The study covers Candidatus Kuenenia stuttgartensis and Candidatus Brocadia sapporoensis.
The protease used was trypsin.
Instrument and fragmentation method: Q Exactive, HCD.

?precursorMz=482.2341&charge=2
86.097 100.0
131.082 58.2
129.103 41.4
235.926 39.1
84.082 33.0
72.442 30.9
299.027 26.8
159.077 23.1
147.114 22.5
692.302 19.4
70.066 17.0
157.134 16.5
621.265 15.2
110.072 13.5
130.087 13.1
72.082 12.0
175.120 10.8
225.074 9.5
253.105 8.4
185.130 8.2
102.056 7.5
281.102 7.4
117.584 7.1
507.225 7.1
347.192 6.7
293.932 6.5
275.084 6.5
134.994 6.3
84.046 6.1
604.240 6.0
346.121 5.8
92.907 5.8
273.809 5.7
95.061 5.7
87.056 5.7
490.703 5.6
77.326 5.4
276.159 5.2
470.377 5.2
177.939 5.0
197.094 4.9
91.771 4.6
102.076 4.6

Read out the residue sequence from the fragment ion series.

At charge 2+, a precursor m/z of 482.2341 gives a neutral mass of 962.454 Da.

From the C-terminus, the y series, with water plus one proton (19.018) as its origin:
y1 147.114: +128.096 = K
y2 276.159: +129.045 = E
y3 347.192: +71.033 = A
y4 507.225: +160.033 = C(+57.02)
y5 621.265: +114.040 = N
y6 692.302: +71.037 = A
What remains between the final y ion and the whole peptide (MH+)? 271.16 = an unassigned stretch

The steps fix <gap 271.16>ANC(+57.02)AEK, where a mass stands for residues that they leave open.

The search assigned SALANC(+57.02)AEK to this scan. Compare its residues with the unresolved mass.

SAL accounts for the 271.16 gap (calc. 271.153).
Peptide mass: 962.449 Da (calculated).

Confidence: 99%
Ions assigned: 147.11 [y1+], 276.16 [y2+], 347.19 [y3+], 507.23 [y4+], 621.27 [y5+], 692.30 [y6+], 159.08 [b2+], 129.10 [y1-H2O+], 130.09 [y1-NH3+], 604.24 [y5-NH3+], 131.08 [a2+], 157.13 [AL-CO internal], 185.13 [AL internal], 275.08 [NC(+57.02) internal], 346.12 [ANC(+57.02) internal], 84.05 [Imm-E-H2O], 84.08 [Imm-K-NH3], 86.10 [Imm-L/I], 87.06 [Imm-N], 102.06 [Imm-E]